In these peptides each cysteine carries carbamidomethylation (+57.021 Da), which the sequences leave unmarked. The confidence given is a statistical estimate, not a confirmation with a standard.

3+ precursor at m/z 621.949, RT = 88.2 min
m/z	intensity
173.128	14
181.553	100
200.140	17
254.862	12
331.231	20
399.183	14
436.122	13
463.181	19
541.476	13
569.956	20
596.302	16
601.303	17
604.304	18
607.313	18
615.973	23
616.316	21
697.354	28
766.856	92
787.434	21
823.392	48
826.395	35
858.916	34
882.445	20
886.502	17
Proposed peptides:
1. M[+15.9949]EEGEVYAIETFGSTGK, 90%
Modified residues: oxidation on M1 | Chemical formula: C80H122N18O31S | Monoisotopic mass: 1862.8244 Da | Explained intensity: 17% | Backbone bonds with an ion: 4 of 16 | Protein match: Methionine aminopeptidase 2 (Metap2, O08663) | Residues: 355-371 | Organism: Mus musculus | Precursor neutral mass: 1862.825 Da
Fragment annotation:
- y8, 826.395
- y16++, 858.916
- y7, 697.354
- y6, 596.302

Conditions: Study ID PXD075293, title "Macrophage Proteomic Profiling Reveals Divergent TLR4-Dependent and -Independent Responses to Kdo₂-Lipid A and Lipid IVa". The biological material was derived from Mus musculus. Digested with trypsin. Peptides were fragmented with HCD and the spectra were recorded on LTQ Orbitrap Elite.